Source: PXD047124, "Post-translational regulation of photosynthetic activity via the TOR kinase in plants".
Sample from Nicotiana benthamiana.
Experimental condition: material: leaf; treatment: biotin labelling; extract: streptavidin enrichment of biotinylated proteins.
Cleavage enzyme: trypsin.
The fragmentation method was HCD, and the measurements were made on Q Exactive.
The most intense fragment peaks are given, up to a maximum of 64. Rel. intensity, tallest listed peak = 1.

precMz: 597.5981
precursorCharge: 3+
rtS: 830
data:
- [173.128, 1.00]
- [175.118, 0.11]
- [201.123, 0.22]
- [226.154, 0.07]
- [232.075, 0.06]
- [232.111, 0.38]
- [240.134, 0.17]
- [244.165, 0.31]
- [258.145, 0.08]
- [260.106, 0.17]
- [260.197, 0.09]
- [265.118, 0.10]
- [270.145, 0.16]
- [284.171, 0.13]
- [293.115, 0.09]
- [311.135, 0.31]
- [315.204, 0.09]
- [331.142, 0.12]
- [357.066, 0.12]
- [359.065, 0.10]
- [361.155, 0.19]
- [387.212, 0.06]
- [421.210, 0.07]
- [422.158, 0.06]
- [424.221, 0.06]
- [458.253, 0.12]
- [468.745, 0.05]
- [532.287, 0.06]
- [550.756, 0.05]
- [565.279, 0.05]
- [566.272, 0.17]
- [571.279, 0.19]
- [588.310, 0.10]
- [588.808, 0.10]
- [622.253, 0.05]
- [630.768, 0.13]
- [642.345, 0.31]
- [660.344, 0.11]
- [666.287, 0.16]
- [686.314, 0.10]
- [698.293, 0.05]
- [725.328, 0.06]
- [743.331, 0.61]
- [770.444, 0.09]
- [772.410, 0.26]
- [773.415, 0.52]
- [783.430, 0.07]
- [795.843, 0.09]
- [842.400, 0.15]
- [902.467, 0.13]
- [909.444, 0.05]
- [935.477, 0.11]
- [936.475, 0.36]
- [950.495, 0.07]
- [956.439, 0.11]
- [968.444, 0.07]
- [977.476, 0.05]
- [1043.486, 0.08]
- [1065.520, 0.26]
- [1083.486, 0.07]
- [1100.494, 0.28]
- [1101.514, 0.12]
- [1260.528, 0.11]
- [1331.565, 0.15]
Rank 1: SLC[Carbamidomethyl]VAC[Carbamidomethyl]GSNVGDGTEHK
Est. probability: 99%
Mods: carbamidomethylation on C3 and carbamidomethylation on C6 | Chemical formula: C70H115N23O28S2 | Mass error: +0.1 ppm | Matched intensity: 41% | Backbone bonds with an ion: 12 of 16 | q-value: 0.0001
Peaks accounted for: 173.128 -> a2, 201.123 -> b2, 284.171 -> y2, 331.142 -> int C[Carbamidomethyl]VA, 361.155 -> b3, 550.756 -> y11++, 571.279 -> y5, 622.253 -> y12-NH3++, 630.768 -> y12++, 666.287 -> y13++, 686.314 -> y6, 725.328 -> y7-H2O, 743.331 -> y7, 795.843 -> y15++, 842.400 -> y8, 956.439 -> y9, 1043.486 -> y10, 1083.486 -> y11-NH3, 1100.494 -> y11, 1260.528 -> y12, 1331.565 -> y13